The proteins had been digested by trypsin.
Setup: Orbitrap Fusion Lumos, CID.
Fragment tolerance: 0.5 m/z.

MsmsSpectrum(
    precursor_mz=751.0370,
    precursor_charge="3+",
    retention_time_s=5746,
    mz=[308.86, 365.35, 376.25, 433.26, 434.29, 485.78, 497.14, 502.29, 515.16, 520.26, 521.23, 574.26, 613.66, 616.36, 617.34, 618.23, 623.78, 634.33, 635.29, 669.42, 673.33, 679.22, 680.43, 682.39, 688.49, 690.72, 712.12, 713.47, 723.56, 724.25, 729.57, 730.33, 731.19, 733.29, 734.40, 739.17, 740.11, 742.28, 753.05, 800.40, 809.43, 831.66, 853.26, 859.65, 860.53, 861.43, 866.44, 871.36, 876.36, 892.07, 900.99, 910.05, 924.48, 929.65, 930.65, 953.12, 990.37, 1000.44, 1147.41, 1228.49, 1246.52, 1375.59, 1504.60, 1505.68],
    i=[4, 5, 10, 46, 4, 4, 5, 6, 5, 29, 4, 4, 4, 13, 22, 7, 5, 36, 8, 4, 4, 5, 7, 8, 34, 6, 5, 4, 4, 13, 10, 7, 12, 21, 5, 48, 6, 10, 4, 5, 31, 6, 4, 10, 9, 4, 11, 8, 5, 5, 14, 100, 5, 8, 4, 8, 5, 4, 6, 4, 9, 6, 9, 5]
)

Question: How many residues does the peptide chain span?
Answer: Peptide length = 20 residues.

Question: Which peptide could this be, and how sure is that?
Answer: VAGTGEGGLEEM(ox)VEELNSGK(tmt)
Conf.: 99%

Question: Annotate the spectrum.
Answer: y1 (376.25), y2 (433.26), y2 isotope (434.29), b6-H2O (497.14), y3-H2O (502.29), b6 (515.16), y3 (520.26), y3 isotope (521.23), b12 2+ (574.26), y4-H2O (616.36), y4-NH3 (617.34), y4-NH3 isotope (618.23), b13 2+ (623.78), y4 (634.33), y4 isotope (635.29), b14-H2O 2+ (679.22), b14 2+ (688.49), y10 2+ (690.72), b9-H2O (724.25), b9 (742.28), b16-H2O 2+ (800.40), b16 2+ (809.43), b17 2+ (866.44), b10 (871.36), y6 (876.36), b18-H2O 2+ (900.99), b18 2+ (910.05), y15-H2O 2+ (924.48), b19-H2O 2+ (929.65), y16-H2O 2+ (953.12), b11 (1000.44), b12 (1147.41), b13-H2O (1228.49), b13 (1246.52), b14 (1375.59), b15 (1504.60), b15 isotope (1505.68)

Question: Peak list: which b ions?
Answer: b6, b9, b10, b11, b12, b13, b14, b15, b16, b17 and b18.